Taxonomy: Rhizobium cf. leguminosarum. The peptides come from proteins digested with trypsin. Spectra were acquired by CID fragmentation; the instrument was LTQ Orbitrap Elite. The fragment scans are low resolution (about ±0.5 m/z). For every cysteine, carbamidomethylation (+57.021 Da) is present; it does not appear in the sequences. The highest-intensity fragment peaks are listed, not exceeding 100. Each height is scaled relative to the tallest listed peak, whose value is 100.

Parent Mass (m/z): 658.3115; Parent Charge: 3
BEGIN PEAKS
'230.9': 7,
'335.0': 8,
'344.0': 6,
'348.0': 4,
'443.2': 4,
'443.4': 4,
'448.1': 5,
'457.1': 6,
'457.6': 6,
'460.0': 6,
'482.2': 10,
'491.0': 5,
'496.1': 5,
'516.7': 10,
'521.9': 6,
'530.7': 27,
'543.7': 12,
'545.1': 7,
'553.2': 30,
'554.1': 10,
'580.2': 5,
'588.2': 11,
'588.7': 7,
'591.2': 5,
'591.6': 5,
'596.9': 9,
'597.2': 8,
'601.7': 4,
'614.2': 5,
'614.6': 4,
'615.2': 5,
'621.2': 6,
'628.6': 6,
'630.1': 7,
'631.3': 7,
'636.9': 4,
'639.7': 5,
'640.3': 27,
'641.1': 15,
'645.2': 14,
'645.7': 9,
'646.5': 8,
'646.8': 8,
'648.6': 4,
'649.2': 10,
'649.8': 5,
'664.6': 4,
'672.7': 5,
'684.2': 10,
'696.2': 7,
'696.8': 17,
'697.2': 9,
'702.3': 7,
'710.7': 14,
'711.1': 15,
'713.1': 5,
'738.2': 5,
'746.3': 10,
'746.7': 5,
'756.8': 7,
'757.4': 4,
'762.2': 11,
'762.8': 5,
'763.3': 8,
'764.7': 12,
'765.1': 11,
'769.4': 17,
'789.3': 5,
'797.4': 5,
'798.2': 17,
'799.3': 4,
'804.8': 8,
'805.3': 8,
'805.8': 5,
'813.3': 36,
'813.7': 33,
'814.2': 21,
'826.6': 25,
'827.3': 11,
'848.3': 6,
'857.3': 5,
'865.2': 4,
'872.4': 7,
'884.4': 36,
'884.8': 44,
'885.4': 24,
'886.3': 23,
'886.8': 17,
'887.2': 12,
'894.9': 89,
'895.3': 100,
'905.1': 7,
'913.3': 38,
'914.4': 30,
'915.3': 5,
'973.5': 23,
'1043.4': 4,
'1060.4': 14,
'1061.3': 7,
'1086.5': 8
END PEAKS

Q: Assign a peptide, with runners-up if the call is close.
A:
1) ALYPHMTVFDNMAFGMK	very likely, 90%

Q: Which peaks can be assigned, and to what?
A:
y15^2: 895.3
b8 or y8: 913.3
y14^2: 813.3
y5: 553.2
y9^2 or b9^2: 530.7
y12^2: 696.8
y7: 798.2
b12^2: 711.1
b9 or y9: 1060.4
b11^2: 645.2
y13^2: 764.7
b10^2: 588.2
y4: 482.2
b13^2: 746.3
y5 iso1: 554.1
y6: 684.2
y15^3: 596.9
y3: 335.0
b15^2: 848.3
y10^2: 580.2
y7 iso1: 799.3
b3: 348.0

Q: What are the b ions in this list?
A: b3, b10, b11, b12, b13 and b15.

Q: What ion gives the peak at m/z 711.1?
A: At m/z 711.1 the ion is b12^2, which denotes the first 12 residues (ALYPHMTVFDNM), charge 2+.

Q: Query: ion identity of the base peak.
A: The signal at m/z 895.3 corresponds to y15^2, namely the last 15 residues (YPHMTVFDNMAFGMK), charge 2+.

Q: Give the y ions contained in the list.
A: y3, y4, y5, y6, y7, y10, y12, y13, y14 and y15.